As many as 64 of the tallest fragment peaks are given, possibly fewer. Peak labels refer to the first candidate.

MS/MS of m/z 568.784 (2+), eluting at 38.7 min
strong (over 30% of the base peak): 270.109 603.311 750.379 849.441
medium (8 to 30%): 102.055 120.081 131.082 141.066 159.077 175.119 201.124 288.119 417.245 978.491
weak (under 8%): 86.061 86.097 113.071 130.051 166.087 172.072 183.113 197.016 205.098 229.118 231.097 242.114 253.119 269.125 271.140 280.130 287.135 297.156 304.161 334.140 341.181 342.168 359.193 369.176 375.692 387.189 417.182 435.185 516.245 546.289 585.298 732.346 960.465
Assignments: 750.38 -> y(6); 603.31 -> y(5); 270.11 -> b(3)-H2O; 849.44 -> y(7); 141.07 -> b(2)-H2O; 288.12 -> b(3); 102.06 -> Imm-E; 120.08 -> Imm-F; 159.08 -> b(2); 417.25 -> y(3); 978.49 -> y(8); 175.12 -> y(1); 131.08 -> a(2); 201.12 -> int. EV-CO; 546.29 -> y(4); 387.19 -> b(4); 359.19 -> a(4); 229.12 -> int. EV; 369.18 -> b(4)-H2O; 334.14 -> int. FGE; 304.16 -> y(2); 375.69 -> y(6)^2; 287.14 -> y(2)-NH3; 205.10 -> int. FG; 516.25 -> b(5)-H2O; 231.10 -> int. TE; 585.30 -> y(5)-H2O; 86.10 -> Imm-L/I
Match: GTEVFGEIER (0.99)
PTMs: none; Chemical formula: C49H77N13O18; Calculated mass: 1135.5510 Da; From protein: Dihydroorotate dehydrogenase (fumarate) (SMACR_05569, A0A8S8ZEF4); Position in protein: 355-364; Organism: Sordaria macrospora; Order taken from the database: G1-T2

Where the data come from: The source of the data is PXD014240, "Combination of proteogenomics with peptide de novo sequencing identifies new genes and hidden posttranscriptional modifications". This sample is of Sordaria macrospora origin. Experimental condition: strain: R19027 (wild type); genotype: wild type; genome: PRJNA391581; material: mycelium; time: 7 days; medium: BMM liquid medium; method: trypsin digestion, pH 8. Enzyme used for proteolysis: trypsin.